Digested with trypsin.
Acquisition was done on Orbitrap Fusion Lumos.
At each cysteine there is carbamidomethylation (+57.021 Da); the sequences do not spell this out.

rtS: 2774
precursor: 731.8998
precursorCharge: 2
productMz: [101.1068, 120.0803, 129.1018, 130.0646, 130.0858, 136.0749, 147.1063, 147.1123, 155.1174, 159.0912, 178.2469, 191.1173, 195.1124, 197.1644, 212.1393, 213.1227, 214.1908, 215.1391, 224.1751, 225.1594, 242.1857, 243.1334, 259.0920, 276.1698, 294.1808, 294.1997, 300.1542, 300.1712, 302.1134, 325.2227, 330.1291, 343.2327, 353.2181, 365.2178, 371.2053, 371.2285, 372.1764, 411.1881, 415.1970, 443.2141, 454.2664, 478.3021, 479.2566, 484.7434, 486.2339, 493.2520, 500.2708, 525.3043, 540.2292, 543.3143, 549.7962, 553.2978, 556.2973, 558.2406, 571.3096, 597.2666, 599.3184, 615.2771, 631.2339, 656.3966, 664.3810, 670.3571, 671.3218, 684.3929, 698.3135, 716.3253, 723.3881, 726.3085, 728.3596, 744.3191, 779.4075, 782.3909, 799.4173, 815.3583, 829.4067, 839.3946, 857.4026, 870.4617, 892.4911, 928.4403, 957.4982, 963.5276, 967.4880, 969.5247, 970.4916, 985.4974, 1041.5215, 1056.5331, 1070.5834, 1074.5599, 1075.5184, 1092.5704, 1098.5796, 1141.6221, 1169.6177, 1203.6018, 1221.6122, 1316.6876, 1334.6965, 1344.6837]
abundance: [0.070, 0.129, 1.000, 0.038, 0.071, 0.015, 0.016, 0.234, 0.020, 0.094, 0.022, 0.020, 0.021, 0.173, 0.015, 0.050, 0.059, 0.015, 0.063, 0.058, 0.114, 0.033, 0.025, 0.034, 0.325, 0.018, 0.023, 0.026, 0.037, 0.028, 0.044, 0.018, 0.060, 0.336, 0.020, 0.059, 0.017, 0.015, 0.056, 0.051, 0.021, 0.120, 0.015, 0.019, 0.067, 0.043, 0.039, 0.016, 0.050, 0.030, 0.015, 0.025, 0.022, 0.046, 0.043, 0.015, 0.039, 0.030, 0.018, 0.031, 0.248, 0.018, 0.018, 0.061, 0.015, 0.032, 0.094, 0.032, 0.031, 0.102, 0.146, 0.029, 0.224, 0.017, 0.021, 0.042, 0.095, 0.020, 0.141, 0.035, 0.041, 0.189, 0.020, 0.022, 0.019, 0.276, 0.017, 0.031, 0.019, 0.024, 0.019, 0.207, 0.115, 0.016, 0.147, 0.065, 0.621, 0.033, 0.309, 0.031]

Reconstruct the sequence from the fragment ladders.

Precursor at m/z 731.8998 and 2+, hence neutral mass 1461.785 Da.

y-ion series, C-terminus onward, starting at 19.018 (water plus a proton):
y1 147.1123: +128.0945 = K
y2 294.1808: +147.0685 = F
y3 365.2178: +71.0370 = A
y4 478.3021: +113.0843 = L/I
y5 664.3810: +186.0789 = W
y6 779.4075: +115.0265 = D
y7 892.4911: +113.0836 = L/I
y8 963.5276: +71.0365 = A
y9 1092.5704: +129.0428 = E
y10 1221.6122: +129.0418 = E
y11 1334.6965: +113.0843 = L/I
Subtracting the last y ion from MH+: 128.10 = K

Reading the b ions from the N-terminus, with a proton (1.007) as the start:
b2 242.1857: +241.1784 = tentatively K + L/I, order unknown
b3 371.2285: +129.0428 = E
b4 500.2708: +129.0423 = E
b5 571.3096: +71.0388 = A
b6 684.3929: +113.0833 = L/I
b7 799.4173: +115.0244 = D
b8 985.4974: +186.0801 = W
b9 1098.5796: +113.0822 = L/I
b10 1169.6177: +71.0381 = A
b11 1316.6876: +147.0699 = F
Last b ion to MH+ minus water: 128.09 = K

The peptide KIEEALDWIAFK is the match, with a theoretical mass of 1461.787 Da. The mass differences alone cannot distinguish L from I.

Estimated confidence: confident, 99%
Annotated peaks: 147.1123 is y1, 294.1808 is y2, 365.2178 is y3, 478.3021 is y4, 664.3810 is y5, 779.4075 is y6, 892.4911 is y7, 963.5276 is y8, 1092.5704 is y9, 1221.6122 is y10, 1334.6965 is y11, 242.1857 is b2, 371.2285 is b3, 500.2708 is b4, 571.3096 is b5, 684.3929 is b6, 799.4173 is b7, 985.4974 is b8, 493.2520 is b8++, 1098.5796 is b9, 549.7962 is b9++, 1169.6177 is b10, 1316.6876 is b11, 129.1018 is y1-H2O, 130.0858 is y1-NH3, 276.1698 is y2-H2O, 1074.5599 is y9-H2O, 1203.6018 is y10-H2O, 224.1751 is b2-H2O, 225.1594 is b2-NH3, 353.2181 is b3-H2O, 553.2978 is b5-H2O, 782.3909 is b7-NH3, 967.4880 is b8-H2O, 484.7434 is b8-NH3++, 101.1068 is a1, 214.1908 is a2, 343.2327 is a3, 543.3143 is a5, 656.3966 is a6, 957.4982 is a8, 1070.5834 is a9, 1141.6221 is a10, 723.3881 is precursor-NH3++, 215.1391 is int IE-CO, 243.1334 is int IE, 259.0920 is int EE, 300.1542 is int ALD, 300.1712 is int WI, 302.1134 is int DW, 330.1291 is int EEA, 371.2053 is int WIA, 372.1764 is int IEE, 415.1970 is int LDW, 443.2141 is int IEEA, 486.2339 is int ALDW, 120.0803 is immonium F, 159.0912 is immonium W